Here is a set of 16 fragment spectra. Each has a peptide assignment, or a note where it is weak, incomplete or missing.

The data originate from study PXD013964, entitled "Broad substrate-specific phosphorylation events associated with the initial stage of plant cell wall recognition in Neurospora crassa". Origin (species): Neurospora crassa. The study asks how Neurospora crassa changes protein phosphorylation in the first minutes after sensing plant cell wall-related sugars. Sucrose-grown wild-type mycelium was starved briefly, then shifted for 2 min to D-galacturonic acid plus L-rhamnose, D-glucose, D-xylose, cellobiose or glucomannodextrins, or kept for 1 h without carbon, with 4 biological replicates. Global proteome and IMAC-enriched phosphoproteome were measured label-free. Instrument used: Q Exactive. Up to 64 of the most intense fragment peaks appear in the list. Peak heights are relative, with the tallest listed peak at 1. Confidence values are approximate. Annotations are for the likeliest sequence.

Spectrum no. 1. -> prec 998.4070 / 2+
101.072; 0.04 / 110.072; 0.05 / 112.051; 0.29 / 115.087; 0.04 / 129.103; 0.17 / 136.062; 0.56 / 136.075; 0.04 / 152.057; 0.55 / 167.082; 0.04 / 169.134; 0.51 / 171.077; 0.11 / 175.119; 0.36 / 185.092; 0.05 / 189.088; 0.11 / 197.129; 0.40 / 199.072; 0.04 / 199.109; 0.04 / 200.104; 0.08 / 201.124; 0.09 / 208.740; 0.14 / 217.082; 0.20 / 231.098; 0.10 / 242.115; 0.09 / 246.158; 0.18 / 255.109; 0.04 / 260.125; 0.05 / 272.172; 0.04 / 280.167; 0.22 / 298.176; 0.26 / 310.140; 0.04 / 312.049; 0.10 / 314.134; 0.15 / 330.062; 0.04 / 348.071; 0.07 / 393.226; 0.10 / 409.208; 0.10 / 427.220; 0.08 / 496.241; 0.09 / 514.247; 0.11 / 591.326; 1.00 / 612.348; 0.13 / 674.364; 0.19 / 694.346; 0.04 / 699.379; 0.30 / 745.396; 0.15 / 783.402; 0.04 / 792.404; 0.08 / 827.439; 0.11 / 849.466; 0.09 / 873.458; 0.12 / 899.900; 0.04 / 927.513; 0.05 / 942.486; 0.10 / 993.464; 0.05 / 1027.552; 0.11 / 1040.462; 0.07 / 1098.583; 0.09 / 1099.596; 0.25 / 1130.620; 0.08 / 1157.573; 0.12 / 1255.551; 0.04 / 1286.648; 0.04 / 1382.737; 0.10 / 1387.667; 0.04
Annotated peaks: y_1 (175.119); y_2 (246.158); y_3 (393.226); y_5 (591.326); b_2 (217.082); b_3 (314.134); b_5 (514.247); y_6-H3PO4 (674.364); y_7-H3PO4 (745.396); y_9-H3PO4 (873.458); y_10-H2O (1040.462); y_12-H3PO4 (1255.551); b_2-H2O (199.072); b_5-H2O (496.241); a_2 (189.088); int GAA (200.104); int PVT-H2O (280.167); int PVT (298.176); int EPVT (427.220); imm(Q) (101.072)
ID: SEPVTES(+79.97)QSGAAT(+79.97)PTFAR - tentative, 60%; alternatively SEPVTESQS(+79.97)GAAT(+79.97)PTFAR - doubtful, 35%
Positional isomers that this scan does not fully resolve.

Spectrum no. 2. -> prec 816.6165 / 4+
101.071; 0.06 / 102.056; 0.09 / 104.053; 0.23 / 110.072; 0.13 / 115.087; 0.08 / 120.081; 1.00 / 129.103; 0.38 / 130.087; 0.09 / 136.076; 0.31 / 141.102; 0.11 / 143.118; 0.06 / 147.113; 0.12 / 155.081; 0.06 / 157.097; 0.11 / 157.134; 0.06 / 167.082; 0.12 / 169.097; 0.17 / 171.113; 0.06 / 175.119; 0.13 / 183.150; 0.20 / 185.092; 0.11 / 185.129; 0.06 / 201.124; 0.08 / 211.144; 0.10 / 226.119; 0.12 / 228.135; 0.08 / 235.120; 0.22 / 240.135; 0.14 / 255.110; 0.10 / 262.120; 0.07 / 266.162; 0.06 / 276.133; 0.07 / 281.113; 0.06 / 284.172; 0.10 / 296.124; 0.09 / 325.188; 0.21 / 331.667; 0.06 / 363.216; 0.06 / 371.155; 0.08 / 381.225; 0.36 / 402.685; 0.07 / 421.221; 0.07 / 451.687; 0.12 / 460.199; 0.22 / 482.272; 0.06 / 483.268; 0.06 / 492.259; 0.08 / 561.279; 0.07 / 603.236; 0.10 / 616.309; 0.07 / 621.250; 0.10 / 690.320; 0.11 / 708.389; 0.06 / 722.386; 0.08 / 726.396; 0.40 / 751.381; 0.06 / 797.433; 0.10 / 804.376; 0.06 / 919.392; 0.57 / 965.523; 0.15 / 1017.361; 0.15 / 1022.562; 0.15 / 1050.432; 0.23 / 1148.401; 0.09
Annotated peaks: y_1 (147.113); y_2 (284.172); y_3 (381.225); y_4 (482.272); y_6 (726.396); y_7 (797.433); y_9 (965.523); y_9^2 (483.268); b_3 (421.221); b_4 (492.259); b_8 (1017.361); b_9 (1148.401); y_1-H2O (129.103); y_1-NH3 (130.087); y_2-H2O (266.162); y_3-H2O (363.216); y_6-H2O (708.389); b_5-H3PO4 (561.279); b_6-H3PO4 (690.320); b_7-H3PO4 (804.376); b_7-H3PO4^2 (402.685); b_8-H3PO4 (919.392); b_8-H3PO4^2 (460.199); b_9-H3PO4 (1050.432); int PA-CO (141.102); int GP (155.081); int PS-CO (157.097); int PS-H2O (167.082); int PA (169.097); int PI-CO (183.150); int PS (185.092); int PI (211.144); int GPA (226.119); int IN (228.135); int PH (235.120); int PAA (240.135); int NF (262.120); int PIN (325.188); int PSEG (371.155); int PSEGSY (621.250); imm(E) (102.056); imm(M) (104.053); imm(H) (110.072); imm(F) (120.081); imm(Y) (136.076)
ID: RTYAS(+79.97)ENDMPSEGSYPINFGPAAPFTPHK via the M+2 peak - confident, 98%

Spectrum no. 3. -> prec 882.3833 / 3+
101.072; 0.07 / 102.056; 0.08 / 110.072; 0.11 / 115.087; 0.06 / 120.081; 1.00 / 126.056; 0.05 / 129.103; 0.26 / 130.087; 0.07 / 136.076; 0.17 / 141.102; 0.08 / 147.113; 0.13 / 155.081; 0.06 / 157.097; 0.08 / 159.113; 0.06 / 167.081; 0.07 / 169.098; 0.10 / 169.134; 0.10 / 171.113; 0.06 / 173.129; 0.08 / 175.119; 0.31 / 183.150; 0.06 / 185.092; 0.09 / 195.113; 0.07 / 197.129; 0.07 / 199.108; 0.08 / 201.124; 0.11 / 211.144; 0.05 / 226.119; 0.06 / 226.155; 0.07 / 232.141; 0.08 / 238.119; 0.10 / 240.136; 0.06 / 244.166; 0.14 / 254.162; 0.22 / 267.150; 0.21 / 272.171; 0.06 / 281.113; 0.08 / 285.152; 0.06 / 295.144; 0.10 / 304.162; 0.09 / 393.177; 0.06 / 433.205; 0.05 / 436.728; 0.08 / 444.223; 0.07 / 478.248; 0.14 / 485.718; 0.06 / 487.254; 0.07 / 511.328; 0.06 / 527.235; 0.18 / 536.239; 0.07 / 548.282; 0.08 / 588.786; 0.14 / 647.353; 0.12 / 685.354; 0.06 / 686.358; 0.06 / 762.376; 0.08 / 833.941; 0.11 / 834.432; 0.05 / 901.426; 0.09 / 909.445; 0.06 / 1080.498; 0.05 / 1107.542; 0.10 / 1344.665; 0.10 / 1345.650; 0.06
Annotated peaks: none
ID: unknown

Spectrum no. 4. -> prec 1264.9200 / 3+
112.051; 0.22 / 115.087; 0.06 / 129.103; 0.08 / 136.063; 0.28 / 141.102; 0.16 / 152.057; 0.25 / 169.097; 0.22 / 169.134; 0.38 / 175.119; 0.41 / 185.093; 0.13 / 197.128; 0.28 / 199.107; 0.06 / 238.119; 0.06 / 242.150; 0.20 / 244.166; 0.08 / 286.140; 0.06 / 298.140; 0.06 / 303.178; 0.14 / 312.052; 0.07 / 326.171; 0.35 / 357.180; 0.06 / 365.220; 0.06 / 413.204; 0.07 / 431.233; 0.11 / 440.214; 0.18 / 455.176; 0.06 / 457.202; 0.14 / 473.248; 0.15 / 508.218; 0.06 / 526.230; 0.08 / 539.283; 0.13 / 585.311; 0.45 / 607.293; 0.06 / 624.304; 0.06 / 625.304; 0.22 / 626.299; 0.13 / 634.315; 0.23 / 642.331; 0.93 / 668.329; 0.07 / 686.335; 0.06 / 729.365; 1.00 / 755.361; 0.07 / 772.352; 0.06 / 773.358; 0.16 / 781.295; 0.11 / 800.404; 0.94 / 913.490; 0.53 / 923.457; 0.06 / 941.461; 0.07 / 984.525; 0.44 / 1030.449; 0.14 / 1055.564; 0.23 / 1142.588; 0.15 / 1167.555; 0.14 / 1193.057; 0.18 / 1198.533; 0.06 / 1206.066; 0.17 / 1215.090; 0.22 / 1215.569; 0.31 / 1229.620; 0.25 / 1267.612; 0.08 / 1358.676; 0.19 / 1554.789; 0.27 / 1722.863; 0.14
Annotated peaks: none
ID: none found

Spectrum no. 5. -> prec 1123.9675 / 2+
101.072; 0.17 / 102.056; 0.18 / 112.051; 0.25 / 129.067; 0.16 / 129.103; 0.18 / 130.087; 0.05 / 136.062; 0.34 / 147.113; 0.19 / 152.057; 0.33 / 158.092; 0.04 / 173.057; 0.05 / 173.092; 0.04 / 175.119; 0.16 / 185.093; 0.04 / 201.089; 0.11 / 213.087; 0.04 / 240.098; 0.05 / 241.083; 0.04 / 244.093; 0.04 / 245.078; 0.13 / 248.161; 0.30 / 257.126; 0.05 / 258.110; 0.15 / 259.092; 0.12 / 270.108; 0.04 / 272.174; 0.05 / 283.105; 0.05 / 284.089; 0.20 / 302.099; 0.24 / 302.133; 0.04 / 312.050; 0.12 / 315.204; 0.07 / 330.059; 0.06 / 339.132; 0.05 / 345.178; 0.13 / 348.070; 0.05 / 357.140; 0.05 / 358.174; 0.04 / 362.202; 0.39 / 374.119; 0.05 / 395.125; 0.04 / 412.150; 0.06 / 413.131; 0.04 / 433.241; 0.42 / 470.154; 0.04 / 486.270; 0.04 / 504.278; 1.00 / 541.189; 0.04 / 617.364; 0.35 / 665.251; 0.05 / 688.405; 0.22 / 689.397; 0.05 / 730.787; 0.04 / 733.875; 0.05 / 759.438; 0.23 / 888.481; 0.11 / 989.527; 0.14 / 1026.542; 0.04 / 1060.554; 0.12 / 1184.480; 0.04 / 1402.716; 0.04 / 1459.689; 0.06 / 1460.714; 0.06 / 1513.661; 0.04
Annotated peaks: none
ID: unknown

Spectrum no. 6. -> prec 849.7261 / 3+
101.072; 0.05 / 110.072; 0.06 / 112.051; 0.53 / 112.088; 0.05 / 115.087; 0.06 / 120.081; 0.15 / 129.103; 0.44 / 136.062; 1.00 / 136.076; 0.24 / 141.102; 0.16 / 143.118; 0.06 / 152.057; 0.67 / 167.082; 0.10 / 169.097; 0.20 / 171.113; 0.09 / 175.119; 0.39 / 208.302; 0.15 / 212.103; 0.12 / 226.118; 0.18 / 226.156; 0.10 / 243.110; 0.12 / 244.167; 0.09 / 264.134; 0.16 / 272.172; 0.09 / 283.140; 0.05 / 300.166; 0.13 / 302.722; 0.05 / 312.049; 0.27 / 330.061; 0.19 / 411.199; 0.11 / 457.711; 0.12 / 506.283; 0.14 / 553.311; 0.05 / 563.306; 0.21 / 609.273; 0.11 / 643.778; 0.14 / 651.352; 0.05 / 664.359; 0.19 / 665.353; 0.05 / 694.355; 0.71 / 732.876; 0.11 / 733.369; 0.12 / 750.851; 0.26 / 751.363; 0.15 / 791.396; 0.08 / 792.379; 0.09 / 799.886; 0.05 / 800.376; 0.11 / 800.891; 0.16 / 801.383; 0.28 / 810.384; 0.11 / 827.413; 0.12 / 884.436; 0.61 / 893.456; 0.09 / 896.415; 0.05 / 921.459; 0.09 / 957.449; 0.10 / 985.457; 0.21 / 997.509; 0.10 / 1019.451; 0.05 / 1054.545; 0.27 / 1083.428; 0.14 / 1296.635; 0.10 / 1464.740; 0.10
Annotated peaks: none
ID: unidentified

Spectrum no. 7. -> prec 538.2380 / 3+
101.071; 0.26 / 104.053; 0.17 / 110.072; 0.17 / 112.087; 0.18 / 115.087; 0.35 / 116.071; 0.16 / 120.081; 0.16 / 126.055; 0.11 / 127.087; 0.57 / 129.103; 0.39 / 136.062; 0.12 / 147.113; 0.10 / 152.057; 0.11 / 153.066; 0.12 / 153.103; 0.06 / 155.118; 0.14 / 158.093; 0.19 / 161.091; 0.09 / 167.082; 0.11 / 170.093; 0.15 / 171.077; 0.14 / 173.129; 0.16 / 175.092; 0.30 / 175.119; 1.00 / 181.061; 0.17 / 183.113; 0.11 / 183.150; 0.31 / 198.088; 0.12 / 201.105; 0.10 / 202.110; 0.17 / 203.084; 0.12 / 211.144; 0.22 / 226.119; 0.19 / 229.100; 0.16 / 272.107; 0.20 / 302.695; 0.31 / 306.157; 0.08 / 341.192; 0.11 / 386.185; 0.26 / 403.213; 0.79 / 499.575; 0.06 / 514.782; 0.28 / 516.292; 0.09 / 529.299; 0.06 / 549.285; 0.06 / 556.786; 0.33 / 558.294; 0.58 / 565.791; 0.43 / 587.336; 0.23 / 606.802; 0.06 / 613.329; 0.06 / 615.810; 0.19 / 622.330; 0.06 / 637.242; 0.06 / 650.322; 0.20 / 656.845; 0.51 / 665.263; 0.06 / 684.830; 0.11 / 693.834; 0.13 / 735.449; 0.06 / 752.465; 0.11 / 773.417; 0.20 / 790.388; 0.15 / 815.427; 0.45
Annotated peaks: y_1 (175.119); y_2 (306.157); y_3 (403.213); y_3^2 (202.110); y_4 (516.292); y_5 (587.336); y_7 (815.427); y_9^2 (514.782); y_10^2 (558.294); y_11^2 (615.810); y_1-NH3 (158.093); y_3-NH3 (386.185); y_10-H2O^2 (549.285); y_11-H2O^2 (606.802); y_12-H3PO4^2 (650.322); y_13-H3PO4^2 (693.834); b_2-H2O (198.088); a_1 (101.071); int MA-CO (175.092); int IP-CO (183.150); int PM-CO (201.105); int MA (203.084); int IP (211.144); int PM (229.100); imm(M) (104.053); imm(R-NH3) (112.087)
ID: QSS(+79.97)DSGRPMAIPMR - leaning, 65%; alternatively QS(+79.97)SDSGRPMAIPMR - doubtful, 25%; alternatively QSSDS(+79.97)GRPMAIPMR - doubtful, 10%
Positional isomers that this scan does not fully resolve.

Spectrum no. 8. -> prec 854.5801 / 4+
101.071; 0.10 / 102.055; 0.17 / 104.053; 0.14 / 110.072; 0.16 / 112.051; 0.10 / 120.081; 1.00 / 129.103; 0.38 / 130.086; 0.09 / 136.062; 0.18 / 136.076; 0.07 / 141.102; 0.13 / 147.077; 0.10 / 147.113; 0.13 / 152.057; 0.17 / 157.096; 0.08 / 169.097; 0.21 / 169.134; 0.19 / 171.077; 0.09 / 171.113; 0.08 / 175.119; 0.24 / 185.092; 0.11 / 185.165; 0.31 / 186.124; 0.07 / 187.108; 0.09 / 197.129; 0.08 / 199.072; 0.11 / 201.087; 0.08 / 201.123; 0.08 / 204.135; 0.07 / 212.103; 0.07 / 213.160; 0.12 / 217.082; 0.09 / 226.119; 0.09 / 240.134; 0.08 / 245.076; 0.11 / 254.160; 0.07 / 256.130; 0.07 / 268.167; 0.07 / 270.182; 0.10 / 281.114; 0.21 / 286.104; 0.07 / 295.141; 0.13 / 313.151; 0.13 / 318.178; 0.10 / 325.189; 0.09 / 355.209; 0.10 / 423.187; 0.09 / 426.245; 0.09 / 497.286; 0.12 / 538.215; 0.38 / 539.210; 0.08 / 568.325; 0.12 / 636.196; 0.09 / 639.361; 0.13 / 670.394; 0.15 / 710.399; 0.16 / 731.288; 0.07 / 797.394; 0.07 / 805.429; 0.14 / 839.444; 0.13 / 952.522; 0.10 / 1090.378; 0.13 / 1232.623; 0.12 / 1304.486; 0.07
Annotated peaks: none
ID: no confident match

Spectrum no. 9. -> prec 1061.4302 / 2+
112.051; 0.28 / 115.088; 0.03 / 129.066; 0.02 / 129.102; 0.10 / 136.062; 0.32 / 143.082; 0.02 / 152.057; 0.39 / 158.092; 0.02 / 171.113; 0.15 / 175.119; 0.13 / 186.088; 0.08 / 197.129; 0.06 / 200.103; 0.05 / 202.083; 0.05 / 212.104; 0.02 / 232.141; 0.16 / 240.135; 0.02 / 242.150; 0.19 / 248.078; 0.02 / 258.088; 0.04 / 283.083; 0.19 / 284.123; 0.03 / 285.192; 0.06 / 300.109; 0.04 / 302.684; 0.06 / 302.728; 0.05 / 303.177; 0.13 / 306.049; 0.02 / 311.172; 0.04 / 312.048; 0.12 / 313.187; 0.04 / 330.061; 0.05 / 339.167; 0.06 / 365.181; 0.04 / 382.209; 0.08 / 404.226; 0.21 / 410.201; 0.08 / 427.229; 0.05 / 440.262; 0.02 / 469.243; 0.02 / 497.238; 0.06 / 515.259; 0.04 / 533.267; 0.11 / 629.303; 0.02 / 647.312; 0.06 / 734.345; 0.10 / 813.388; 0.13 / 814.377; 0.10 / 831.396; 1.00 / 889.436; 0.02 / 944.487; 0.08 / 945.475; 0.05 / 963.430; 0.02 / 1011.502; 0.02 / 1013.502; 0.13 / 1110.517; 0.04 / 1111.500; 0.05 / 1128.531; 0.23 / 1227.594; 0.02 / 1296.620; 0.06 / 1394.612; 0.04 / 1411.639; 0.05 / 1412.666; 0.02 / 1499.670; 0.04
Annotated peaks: none
ID: unknown

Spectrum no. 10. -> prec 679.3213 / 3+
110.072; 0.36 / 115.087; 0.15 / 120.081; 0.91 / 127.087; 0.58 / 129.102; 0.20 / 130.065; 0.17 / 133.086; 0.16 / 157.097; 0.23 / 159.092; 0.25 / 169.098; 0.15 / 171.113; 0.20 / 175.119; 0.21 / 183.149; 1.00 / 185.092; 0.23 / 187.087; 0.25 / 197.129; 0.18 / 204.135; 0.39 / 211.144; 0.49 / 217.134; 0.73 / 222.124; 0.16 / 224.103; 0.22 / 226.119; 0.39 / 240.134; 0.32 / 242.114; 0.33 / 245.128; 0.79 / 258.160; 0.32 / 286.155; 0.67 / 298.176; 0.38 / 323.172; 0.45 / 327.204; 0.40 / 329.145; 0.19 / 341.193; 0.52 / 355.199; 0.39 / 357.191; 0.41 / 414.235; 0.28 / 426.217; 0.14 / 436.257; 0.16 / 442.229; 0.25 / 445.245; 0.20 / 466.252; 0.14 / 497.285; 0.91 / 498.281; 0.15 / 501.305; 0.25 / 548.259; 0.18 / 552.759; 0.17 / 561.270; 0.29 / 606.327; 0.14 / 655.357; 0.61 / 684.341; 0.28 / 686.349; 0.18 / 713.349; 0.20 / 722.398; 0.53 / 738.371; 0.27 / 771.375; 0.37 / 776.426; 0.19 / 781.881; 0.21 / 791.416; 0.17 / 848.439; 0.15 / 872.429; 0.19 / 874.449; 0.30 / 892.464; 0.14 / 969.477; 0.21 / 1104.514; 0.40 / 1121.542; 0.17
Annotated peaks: y_2 (204.135); y_3 (341.193); y_6 (684.341); y_7 (771.375); y_8 (872.429); y_9 (969.477); b_2 (245.128); b_4 (445.245); b_7 (686.349); y_1-H2O (129.102); a_2 (217.134); int PSG-H2O (224.103); int PSG (242.114); int PIS (298.176); int SPSG (329.145); int PSGI (355.199); imm(H) (110.072); imm(F) (120.081)
ID: FPISPSGITS(+79.97)PTSSQQHGK - leaning, 70%; alternatively FPISPSGIT(+79.97)SPTSSQQHGK - doubtful, 20%
Positional isomers that this scan does not fully resolve.

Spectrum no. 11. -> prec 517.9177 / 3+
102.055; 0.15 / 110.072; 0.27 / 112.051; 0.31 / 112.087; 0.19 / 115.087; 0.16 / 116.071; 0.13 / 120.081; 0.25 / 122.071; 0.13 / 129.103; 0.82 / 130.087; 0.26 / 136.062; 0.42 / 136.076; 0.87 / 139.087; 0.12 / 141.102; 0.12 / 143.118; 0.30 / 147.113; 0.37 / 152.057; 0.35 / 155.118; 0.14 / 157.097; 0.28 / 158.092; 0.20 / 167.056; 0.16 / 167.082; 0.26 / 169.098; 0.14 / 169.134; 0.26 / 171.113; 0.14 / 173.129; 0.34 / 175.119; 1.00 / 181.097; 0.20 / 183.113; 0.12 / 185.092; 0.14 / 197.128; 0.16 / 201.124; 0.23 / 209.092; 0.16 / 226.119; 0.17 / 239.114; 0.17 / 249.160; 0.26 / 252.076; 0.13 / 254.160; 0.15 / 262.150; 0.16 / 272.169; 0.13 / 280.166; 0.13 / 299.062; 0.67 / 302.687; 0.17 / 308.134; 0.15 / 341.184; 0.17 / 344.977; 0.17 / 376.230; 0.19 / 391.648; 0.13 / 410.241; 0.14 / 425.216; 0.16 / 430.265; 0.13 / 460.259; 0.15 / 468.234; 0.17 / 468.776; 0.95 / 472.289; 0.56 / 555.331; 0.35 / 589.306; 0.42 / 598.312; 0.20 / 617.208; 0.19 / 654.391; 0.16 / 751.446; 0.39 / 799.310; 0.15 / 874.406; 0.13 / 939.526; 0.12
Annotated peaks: y_1 (175.119); y_2 (262.150); y_4 (472.289); y_7^2 (425.216); b_2 (157.097); y_1-NH3 (158.092); y_5-H3PO4 (555.331); y_6-H3PO4 (654.391); y_7-H3PO4 (751.446); y_7-H3PO4^2 (376.230); y_9-H3PO4 (939.526); b_2-H2O (139.087); a_2 (129.103); imm(R-NH3) (112.087)
ID: VGDGSVSTPVT(+79.97)PISR - confident, 99%

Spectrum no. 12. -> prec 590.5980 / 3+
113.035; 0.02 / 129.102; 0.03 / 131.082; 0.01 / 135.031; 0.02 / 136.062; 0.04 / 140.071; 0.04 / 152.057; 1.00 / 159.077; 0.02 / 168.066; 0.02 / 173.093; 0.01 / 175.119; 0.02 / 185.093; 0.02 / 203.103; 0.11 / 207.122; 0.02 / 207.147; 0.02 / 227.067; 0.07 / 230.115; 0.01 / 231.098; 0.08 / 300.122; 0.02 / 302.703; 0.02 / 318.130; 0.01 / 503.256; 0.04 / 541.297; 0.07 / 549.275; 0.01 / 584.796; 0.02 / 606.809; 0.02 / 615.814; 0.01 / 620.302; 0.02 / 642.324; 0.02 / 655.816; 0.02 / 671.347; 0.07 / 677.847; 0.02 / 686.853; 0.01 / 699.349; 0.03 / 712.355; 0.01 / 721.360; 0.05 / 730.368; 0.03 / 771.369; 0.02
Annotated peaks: none
ID: none found

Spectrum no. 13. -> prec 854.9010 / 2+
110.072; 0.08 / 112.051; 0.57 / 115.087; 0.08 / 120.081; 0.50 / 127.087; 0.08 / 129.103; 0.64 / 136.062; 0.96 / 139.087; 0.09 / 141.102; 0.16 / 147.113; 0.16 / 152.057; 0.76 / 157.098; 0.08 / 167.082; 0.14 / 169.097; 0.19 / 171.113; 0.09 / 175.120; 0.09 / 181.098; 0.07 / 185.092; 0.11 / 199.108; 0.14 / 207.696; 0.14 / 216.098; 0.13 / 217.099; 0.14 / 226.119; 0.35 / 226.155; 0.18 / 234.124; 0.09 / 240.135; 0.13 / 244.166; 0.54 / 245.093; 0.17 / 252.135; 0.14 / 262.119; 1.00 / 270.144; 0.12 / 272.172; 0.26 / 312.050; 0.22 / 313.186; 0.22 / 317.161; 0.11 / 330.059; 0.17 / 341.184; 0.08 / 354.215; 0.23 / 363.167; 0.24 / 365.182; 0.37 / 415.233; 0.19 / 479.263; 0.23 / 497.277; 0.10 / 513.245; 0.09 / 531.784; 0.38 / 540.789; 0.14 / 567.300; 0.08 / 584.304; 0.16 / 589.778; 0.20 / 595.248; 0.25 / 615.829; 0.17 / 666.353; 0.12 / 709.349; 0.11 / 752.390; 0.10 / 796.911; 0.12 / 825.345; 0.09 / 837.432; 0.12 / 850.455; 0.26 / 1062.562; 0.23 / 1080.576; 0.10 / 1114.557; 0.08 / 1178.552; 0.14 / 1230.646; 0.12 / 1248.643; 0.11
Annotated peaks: y_1 (147.113); y_2 (244.166); y_5 (595.248); y_7 (825.345); y_10 (1178.552); y_10^2 (589.778); b_2 (262.119); b_3 (363.167); b_10 (1114.557); y_1-H2O (129.103); y_2-H2O (226.155); y_3-H3PO4 (313.186); y_5-H3PO4 (497.277); y_10-H3PO4 (1080.576); y_10-H3PO4^2 (540.789); b_2-NH3 (245.093); b_5-H2O (513.245); a_2 (234.124); int TPA-H2O (252.135); int TPA (270.144); int PQK (354.215); int PQKTE (584.304); imm(F) (120.081)
ID: FNTPAPQKTEPSS(+79.97)PK - fairly confident, 95%

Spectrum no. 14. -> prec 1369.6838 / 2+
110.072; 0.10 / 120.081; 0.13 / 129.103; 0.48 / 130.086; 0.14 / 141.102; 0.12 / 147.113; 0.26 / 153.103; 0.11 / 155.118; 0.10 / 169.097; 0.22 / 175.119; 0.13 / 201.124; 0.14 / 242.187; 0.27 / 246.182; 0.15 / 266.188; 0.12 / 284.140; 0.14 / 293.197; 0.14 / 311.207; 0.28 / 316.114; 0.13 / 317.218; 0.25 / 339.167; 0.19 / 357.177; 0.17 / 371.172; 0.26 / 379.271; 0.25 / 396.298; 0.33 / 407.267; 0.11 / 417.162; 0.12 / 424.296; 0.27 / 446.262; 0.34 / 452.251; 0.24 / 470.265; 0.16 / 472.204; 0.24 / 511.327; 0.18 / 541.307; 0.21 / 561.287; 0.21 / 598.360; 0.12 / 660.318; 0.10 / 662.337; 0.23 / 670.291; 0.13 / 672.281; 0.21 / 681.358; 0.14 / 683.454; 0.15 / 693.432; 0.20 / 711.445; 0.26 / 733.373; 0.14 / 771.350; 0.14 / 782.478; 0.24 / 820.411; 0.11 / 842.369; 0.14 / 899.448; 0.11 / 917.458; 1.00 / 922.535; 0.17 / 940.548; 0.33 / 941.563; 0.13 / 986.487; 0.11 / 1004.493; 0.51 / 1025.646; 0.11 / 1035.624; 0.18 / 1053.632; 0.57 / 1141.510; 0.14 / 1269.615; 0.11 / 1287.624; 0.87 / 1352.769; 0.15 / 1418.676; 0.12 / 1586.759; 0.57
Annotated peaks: none
ID: not identified

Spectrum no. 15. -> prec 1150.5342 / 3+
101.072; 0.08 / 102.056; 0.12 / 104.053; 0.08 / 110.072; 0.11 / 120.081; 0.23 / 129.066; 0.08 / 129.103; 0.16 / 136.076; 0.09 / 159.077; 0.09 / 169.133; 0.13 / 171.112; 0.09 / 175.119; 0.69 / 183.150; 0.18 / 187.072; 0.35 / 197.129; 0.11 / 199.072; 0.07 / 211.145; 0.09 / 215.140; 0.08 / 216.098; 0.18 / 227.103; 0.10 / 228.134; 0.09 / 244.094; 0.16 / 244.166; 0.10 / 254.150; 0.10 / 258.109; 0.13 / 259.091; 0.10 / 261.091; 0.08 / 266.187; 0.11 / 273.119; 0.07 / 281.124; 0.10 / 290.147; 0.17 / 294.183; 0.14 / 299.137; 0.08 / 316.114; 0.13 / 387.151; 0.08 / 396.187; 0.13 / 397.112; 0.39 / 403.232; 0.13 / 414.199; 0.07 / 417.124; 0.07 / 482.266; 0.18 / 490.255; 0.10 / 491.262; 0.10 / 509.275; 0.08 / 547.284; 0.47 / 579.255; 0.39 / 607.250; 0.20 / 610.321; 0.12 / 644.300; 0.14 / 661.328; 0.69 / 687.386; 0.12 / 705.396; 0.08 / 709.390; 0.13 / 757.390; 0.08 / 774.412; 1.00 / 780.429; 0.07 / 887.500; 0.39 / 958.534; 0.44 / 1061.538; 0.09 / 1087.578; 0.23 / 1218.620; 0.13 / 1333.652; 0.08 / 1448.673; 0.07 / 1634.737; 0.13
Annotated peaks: none
ID: none found

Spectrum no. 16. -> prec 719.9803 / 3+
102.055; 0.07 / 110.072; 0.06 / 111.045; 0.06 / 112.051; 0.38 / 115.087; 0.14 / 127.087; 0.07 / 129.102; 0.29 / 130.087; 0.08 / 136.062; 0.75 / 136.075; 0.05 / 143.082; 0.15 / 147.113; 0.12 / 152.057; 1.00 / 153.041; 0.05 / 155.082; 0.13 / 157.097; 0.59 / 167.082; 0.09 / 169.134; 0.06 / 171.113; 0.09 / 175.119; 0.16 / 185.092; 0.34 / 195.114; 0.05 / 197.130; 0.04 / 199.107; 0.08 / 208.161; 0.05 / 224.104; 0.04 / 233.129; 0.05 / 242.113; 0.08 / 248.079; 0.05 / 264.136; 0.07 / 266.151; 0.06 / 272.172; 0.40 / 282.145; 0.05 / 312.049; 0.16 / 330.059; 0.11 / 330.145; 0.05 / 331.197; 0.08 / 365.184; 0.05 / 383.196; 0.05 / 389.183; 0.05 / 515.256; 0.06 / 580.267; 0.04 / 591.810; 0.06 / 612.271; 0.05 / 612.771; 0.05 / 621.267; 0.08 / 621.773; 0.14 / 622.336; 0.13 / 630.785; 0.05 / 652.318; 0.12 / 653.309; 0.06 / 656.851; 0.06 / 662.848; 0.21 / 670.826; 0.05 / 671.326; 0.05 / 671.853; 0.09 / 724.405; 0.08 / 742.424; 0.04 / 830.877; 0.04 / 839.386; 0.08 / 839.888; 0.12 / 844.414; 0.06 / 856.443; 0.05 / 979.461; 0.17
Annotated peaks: none
ID: no peptide assigned